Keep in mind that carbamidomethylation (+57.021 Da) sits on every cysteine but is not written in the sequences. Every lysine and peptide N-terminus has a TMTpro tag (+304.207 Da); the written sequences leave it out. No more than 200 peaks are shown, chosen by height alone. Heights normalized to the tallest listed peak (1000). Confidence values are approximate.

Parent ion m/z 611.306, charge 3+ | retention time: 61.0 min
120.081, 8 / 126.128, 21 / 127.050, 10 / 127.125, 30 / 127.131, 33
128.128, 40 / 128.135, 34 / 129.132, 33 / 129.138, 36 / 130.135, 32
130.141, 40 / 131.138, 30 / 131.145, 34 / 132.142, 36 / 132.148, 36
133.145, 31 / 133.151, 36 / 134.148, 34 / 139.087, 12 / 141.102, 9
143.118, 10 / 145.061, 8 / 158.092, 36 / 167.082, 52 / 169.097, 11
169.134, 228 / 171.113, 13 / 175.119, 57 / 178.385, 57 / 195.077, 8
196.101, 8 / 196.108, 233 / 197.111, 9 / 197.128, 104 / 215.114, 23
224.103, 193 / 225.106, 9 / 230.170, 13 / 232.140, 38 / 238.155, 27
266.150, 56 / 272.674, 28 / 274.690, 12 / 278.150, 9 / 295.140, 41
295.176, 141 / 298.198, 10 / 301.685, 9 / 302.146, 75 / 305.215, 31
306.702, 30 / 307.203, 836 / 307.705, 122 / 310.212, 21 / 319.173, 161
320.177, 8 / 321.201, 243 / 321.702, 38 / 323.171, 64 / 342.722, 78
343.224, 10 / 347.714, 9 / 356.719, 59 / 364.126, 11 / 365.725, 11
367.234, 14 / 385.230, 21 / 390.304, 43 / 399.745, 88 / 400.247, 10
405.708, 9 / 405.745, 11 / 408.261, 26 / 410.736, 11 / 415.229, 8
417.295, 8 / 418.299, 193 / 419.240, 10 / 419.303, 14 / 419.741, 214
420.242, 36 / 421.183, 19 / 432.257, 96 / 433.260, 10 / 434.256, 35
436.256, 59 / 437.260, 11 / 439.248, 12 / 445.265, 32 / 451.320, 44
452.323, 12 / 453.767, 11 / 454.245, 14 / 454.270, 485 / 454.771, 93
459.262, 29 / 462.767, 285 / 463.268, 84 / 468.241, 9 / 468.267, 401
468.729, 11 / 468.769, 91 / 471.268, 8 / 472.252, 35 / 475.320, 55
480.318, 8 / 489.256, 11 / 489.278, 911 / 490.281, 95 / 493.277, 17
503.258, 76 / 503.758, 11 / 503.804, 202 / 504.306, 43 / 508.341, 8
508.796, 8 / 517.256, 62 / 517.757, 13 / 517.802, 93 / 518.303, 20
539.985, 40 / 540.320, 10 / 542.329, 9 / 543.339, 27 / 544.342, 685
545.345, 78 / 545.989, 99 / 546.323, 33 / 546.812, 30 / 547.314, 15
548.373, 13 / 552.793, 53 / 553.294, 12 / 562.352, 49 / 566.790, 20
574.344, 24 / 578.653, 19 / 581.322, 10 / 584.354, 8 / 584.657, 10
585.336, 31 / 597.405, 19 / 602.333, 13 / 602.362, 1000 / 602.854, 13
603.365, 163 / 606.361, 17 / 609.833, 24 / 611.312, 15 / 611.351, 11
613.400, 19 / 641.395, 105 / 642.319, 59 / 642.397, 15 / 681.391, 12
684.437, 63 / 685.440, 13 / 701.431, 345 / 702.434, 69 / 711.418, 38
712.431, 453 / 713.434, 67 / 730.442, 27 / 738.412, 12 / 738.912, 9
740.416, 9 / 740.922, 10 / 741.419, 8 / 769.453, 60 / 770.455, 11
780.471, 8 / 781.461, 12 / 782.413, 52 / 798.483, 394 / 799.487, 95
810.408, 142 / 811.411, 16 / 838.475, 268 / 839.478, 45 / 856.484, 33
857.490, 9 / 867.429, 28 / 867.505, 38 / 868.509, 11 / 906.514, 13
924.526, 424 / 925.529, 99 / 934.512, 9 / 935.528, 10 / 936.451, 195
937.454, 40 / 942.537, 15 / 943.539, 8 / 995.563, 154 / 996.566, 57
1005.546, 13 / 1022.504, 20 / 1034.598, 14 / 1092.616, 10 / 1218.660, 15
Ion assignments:
126.13 → reporter
127.05 → internal SG-H2O
127.13 → reporter
127.13 → reporter
128.13 → reporter
128.14 → reporter
129.13 → reporter
129.14 → reporter
130.14 → reporter
130.14 → reporter
131.14 → reporter
131.15 → reporter
132.14 → reporter
132.15 → reporter
133.15 → reporter
133.15 → reporter
134.15 → reporter
141.10 → internal PA-CO
143.12 → internal LG-CO
145.06 → internal SG
158.09 → y1-NH3+
169.10 → internal PA
169.13 → internal PV-CO
171.11 → internal LG
175.12 → y1+
197.13 → internal PV
215.11 → y2-NH3+
232.14 → y2+
301.69 → y6++
302.15 → y3-NH3+
305.22 → cleaved tag
310.21 → internal PVL
319.17 → y3+
320.18 → y3+ 13C
364.13 → internal S(ph)PV
367.23 → internal PVLG
390.30 → a1+
399.75 → y8++
400.25 → y8++ 13C
415.23 → y4-NH3+
418.30 → b1+
419.30 → b1+ 13C
432.26 → y4+
433.26 → y4+ 13C
434.26 → y9-H3PO4++
462.77 → y10-H3PO4++
463.27 → y10-H3PO4++ 13C
471.27 → y5-H2O+
472.25 → y5-NH3+
475.32 → b2+
480.32 → internal PVLGI
489.28 → y5+
490.28 → y5+ 13C
544.34 → b3-H3PO4+
545.35 → b3-H3PO4+ 13C
546.81 → y12-H3PO4++
547.31 → y12-H3PO4++ 13C
578.65 → p-H3PO4+++
584.35 → y6-H2O+
585.34 → y6-NH3+
602.36 → y6+
603.37 → y6+ 13C
611.31 → p+++
641.40 → b4-H3PO4+
642.32 → b3+
642.40 → b4-H3PO4+ 13C
701.43 → y7+
702.43 → y7+ 13C
712.43 → b5-H3PO4+
713.43 → b5-H3PO4+ 13C
769.45 → b6-H3PO4+
770.46 → b6-H3PO4+ 13C
780.47 → y8-H2O+
781.46 → y8-NH3+
782.41 → a5+
798.48 → y8+
799.49 → y8+ 13C
810.41 → b5+
811.41 → b5+ 13C
867.43 → b6+
867.51 → y9-H3PO4+
868.51 → y9-H3PO4+ 13C
924.53 → y10-H3PO4+
925.53 → y10-H3PO4+ 13C
936.45 → b7-H3PO4+
937.45 → b7-H3PO4+ 13C
995.56 → y11-H3PO4+
996.57 → y11-H3PO4+ 13C
1022.50 → y10+
1092.62 → y12-H3PO4+
Best hit: LGS(ph)PAGS(ph)PVLGISGR - 99%
Formula: C67[13C]7H129N19[15N]2O28P2
Share of listed intensity explained: 59%
Backbone bonds with an ion: 13 of 14
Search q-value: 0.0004
Protein match: Diacylglycerol kinase theta (Dgkq, Q6P5E8)
Position in protein: 20-34
Organism: Mus musculus
Measured neutral mass: 1830.896 Da

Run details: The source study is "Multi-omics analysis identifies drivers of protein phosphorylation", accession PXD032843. Sample: Mus musculus. Sample details: strain: Collaborative Cross strains (mixed in multiplex); material: kidney; treatment: fasted 6 hours; extract: Fe-NTA phosphopeptide enrichment; multiplexed samples: male and female mice of 58 Collaborative Cross strains plus pooled reference. Proteolysis: trypsin. Peptides were fragmented with HCD.